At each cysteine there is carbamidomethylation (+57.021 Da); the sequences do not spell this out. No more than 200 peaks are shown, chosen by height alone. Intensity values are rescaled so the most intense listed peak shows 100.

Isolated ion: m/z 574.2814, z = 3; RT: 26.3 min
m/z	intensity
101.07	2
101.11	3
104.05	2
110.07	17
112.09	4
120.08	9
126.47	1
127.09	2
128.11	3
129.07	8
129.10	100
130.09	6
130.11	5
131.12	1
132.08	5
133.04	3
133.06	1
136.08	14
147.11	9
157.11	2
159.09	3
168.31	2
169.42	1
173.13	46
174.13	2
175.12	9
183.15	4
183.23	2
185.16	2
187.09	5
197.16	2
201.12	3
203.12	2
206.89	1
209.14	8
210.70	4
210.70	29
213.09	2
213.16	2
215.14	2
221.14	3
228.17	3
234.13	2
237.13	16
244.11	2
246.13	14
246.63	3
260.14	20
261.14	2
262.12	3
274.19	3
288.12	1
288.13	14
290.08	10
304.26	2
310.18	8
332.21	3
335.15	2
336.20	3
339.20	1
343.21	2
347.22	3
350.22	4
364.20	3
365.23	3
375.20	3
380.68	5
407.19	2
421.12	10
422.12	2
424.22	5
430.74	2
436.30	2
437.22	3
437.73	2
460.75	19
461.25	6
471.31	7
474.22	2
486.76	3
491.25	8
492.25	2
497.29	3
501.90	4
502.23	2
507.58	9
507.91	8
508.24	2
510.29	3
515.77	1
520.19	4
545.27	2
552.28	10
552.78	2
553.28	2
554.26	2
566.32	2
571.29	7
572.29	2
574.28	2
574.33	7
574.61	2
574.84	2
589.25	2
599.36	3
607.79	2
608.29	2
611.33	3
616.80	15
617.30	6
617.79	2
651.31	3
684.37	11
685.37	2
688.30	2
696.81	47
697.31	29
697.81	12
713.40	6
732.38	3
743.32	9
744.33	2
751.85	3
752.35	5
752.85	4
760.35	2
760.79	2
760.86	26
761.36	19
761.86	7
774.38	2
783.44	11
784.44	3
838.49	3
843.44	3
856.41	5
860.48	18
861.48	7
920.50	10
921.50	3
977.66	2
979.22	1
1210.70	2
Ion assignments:
175.12,y1+
491.25,y3+
246.13,y3++
760.35,y6+
380.68,y6++
437.22,y7++
486.76,y8++
552.28,y9++
616.80,y10++
696.81,y11++
760.86,y12++
507.58,y12+++
545.27,y13+++
201.12,b2+
157.11,y1-H2O+
474.22,y3-NH3+
589.25,y4-NH3+
743.32,y6-NH3+
856.41,y7-NH3+
607.79,y10-H2O++
688.30,y11-NH3++
751.85,y12-H2O++
752.35,y12-NH3++
173.13,a2+
574.28,parent+++
421.12,int CEM
520.19,int CEMV
101.11,imm K
104.05,imm M
112.09,imm R-NH3
133.04,imm C(cam)
174.13,a2+ iso1
246.63,y3++ iso1
422.12,int CEM iso1
437.73,y7++ iso1
492.25,y3+ iso1
507.91,y12+++ iso1
508.24,y12+++ iso2
552.78,y9++ iso1
553.28,y9++ iso2
574.61,parent+++ iso1
617.30,y10++ iso1
617.79,y10++ iso2
697.31,y11++ iso1
697.81,y11++ iso2
744.33,y6-NH3+ iso1
752.85,y12-NH3++ iso1
761.36,y12++ iso1
761.86,y12++ iso2
Candidate sequences:
#1 SLKCEMVLGPDCRR - 0.99
Calculated mass: 1719.8219 Da; Precursor mass error: +0.3 ppm; Intensity explained: 40%; Backbone bonds with an ion: 10 of 13; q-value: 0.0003

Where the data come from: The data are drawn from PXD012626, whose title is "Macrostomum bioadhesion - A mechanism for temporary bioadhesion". Taxonomy: Macrostomum lignano. The study identifies the proteins behind temporary adhesion in the flatworm Macrostomum lignano. Adhesive footprints from intact and tail-amputated worms, deglycosylated tail tissue, and lectin PNA pull-downs with blocked-lectin controls were analysed by LC-MS/MS after digestion with different proteases. Sample details: strain: DV1. The peptides come from proteins digested with trypsin. Precursors were fragmented using HCD; instrument: Q Exactive.